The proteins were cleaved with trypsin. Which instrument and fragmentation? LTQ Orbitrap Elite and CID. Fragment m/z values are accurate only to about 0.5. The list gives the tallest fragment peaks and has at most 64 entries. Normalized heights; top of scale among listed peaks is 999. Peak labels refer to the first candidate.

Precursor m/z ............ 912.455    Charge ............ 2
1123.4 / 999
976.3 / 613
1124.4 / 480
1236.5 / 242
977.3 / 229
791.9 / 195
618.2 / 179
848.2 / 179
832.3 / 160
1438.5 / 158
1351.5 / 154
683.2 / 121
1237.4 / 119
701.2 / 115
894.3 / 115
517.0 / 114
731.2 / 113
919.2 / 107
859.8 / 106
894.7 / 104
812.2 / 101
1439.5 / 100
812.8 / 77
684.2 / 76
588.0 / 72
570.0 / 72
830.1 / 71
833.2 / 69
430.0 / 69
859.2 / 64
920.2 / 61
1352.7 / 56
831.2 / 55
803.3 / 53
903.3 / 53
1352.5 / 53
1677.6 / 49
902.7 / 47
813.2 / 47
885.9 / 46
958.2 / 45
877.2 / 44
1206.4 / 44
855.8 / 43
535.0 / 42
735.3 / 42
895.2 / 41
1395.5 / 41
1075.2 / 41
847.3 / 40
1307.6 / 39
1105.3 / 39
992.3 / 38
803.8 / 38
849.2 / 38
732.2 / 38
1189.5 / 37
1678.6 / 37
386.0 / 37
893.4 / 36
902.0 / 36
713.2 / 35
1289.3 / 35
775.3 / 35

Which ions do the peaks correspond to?
y_4 at 430.0; y_5 at 517.0; y_6 at 618.2; y_7 at 731.2; y_8 at 832.3; y_9 at 919.2; y_10 at 976.3; y_11 at 1123.4; y_12 at 1236.5; y_13 at 1351.5; y_14 at 1438.5; y_16++ at 812.2; y_17++ at 855.8; b_4 at 386.0; b_6 at 588.0; b_7 at 701.2; b_8 at 848.2; b_10 at 992.3; b_12 at 1206.4; b_17 at 1677.6; y_7-H2O at 713.2; y_10-H2O at 958.2; y_11-H2O at 1105.3; y_16-H2O++ at 803.3; b_6-H2O at 570.0; b_7-H2O at 683.2; b_8-H2O at 830.1; b_11-H2O at 1075.2; b_12-NH3 at 1189.5; p-H2O++ at 903.3; y_7 13C at 732.2; y_8 13C at 833.2; b_8 13C at 849.2; y_9 13C at 920.2; y_10 13C at 977.3; y_11 13C at 1124.4; y_12 13C at 1237.4; y_13 13C at 1352.5; y_14 13C at 1439.5; b_17 13C at 1678.6

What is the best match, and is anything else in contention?
1. LSGQSDIFGSTLTSGPEK (almost certain, 99%)

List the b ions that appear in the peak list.
b4, b6, b7, b8, b10, b12 and b17.

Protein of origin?
DNA polymerase III subunit alpha (A4A59_27760, A0A154ICQ1, Rhizobium leguminosarum), residues 932 to 949 (other genes whose proteins hold it: 14).

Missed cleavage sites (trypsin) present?
The peptide contains none.